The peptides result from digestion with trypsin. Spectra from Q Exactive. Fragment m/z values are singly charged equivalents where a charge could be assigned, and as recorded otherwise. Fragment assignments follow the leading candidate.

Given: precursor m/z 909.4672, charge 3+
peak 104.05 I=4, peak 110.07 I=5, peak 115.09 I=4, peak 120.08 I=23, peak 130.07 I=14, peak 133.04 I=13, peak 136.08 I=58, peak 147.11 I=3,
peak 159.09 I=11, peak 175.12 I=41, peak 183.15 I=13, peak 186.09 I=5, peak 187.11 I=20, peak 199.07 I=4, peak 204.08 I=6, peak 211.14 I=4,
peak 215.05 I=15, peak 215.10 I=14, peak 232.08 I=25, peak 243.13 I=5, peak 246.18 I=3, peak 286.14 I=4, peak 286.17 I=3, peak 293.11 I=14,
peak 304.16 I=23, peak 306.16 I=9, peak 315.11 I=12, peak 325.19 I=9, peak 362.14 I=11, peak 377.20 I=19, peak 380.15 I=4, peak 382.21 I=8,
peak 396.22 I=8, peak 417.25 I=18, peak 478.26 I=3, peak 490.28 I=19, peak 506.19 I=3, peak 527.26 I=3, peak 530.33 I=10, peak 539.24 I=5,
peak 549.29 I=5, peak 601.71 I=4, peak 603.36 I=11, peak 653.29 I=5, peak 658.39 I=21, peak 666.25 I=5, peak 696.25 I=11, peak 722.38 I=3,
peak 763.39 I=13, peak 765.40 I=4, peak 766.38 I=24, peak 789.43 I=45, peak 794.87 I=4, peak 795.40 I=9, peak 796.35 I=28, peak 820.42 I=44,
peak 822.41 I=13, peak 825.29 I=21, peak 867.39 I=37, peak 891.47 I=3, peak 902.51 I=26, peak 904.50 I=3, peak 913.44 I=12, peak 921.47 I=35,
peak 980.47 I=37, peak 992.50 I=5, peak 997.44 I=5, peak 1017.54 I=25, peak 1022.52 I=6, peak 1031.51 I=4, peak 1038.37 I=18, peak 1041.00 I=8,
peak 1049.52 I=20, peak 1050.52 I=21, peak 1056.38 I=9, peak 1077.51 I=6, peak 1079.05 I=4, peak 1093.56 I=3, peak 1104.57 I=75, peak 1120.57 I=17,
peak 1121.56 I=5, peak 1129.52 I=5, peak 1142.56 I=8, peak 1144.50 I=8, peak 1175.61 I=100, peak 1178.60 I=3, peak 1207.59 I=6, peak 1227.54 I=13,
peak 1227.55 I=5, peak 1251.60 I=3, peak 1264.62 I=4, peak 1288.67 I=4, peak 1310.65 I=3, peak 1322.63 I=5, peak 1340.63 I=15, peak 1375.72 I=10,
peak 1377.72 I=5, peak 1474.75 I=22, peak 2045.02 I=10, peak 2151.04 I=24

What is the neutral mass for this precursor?
Evaluating 3 × (m/z − 1.00728) gives 2725.380 Da.

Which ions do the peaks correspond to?
ion	m/z
y1 +K	147.11
y2 +V	246.18
y5 +SSE	549.29
y7 +SC[Carbamidomethyl]	796.35
y8 +A	867.39
y9 +L	980.47
y10 +L	1093.56
y11 +N	1207.59
y12 +G	1264.62
y13 +L	1377.72
y14 +P	1474.75
b2 +DV	215.10
b3 +A	286.14
b8	795.40
y20-NH3²⁺	1050.52
b9-NH3	891.47
a2	187.11
immonium C(cam)	133.04
immonium W	159.09

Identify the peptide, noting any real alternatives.
DVANPINAIAWSPLGNLLASC[Carbamidomethyl]SSEVK - 99%

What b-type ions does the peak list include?
b2, b3 and b8.

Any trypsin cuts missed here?
Zero missed sites.